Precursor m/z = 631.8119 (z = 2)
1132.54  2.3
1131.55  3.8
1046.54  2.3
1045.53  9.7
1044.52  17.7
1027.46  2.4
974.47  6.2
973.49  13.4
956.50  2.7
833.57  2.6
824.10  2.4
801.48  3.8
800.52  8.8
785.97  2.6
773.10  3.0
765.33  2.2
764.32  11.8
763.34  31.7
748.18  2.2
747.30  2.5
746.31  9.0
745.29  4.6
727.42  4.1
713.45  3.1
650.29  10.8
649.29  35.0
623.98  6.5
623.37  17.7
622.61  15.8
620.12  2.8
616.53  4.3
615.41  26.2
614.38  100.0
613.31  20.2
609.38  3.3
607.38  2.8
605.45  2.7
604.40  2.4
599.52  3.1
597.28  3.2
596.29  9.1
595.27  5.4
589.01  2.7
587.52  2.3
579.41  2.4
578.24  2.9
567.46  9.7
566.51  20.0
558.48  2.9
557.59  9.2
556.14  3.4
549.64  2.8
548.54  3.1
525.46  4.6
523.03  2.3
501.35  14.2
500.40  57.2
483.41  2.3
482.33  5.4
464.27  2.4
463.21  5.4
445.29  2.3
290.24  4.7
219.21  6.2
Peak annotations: 219.21 [y2], 290.24 [y3], 445.29 [b5-H2O], 463.21 [b5], 482.33 [y5-H2O], 483.41 [y5-H2O+i], 500.40 [y5], 501.35 [y5+i], 596.29 [y6-H2O], 614.38 [y6], 615.41 [y6+i], 622.61 [parent-H2O(2+)], 649.29 [b7], 650.29 [b7+i], 713.45 [y7], 745.29 [b8-H2O], 746.31 [b8-NH3], 747.30 [b8-NH3+i], 763.34 [b8], 764.32 [b8+i], 800.52 [y8], 801.48 [y8+i], 956.50 [b10-NH3], 973.49 [b10], 974.47 [b10+i], 1027.46 [b11-NH3], 1044.52 [b11], 1045.53 [b11+i], 1131.55 [b12], 1132.54 [b12+i]
Putative peptide: SSSSNSVNPIASL
Reliability: very strong, 99%
Alternatives: -
Chemical formula: C51H87N15O22 | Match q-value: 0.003 | Protein match: CUGBP Elav-like family member 1 (CELF1, Q92879) | Cleavage: one end was not made by the enzyme | Residues whose order the peaks leave open: S1-N5, P9-I10

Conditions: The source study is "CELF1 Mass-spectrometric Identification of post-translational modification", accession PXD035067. Sample: Homo sapiens. Sample conditions: strain: MCF-10A; material: cells, GFP-CELF1 immunoprecipitate gel band; genotype: overexpression of GFP-tagged wild-type CELF1; extract: chymotrypsin digest. Enzyme: chymotrypsin. The fragmentation method was CID, and the measurements were made on Orbitrap Fusion Lumos. MS2 resolution: low (0.5 m/z tolerance).